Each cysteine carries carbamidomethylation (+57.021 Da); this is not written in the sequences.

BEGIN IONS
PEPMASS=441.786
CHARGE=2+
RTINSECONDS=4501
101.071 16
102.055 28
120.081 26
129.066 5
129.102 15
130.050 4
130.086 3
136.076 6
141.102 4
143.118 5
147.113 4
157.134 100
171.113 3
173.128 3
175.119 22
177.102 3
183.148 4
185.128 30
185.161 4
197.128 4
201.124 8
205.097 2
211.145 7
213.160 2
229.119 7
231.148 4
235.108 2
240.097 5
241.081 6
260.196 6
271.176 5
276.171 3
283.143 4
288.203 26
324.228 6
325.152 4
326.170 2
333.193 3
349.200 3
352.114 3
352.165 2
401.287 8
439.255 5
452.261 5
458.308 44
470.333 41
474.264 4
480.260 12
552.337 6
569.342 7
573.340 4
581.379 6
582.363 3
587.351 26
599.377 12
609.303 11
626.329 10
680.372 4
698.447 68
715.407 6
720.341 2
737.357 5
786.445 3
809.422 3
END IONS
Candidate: AIVEPLLK
Est. probability: 99%
Next best: none close
PTMs: none
Elemental formula: C42H75N9O11
Calculated mass: 881.5586 Da
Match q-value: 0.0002
Residues whose order the peaks leave open: A1-I2, P5-L6
Fragment assignments:
y1 +K	147.113
y2 +L	260.196
y4 +PL	470.333
y5 +E	599.377
y6 +V	698.447
b2 +AI	185.128
y1-H2O	129.102
y1-NH3	130.086
a2	157.134
internal-PLL	324.228
internal-VEP	326.170
internal-IVEP	439.255
immonium E	102.055
Likely also present: KFGFEQEGLLR, charge 3, m/z 441.91; its peaks: y1 175.119, b2 276.171, y2 288.203, b3 333.193, y3 401.287, y4 458.308, b4 480.260, y5 587.351, b5 609.303, y6 715.407, b6 737.357

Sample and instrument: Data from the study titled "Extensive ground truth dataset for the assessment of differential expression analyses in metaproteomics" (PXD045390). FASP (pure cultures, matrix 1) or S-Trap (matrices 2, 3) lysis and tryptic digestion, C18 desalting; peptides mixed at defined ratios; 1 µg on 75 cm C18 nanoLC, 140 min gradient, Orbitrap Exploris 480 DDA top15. Digest: trypsin. The mass spectrometer used was Orbitrap Exploris 480, with HCD as the fragmentation method.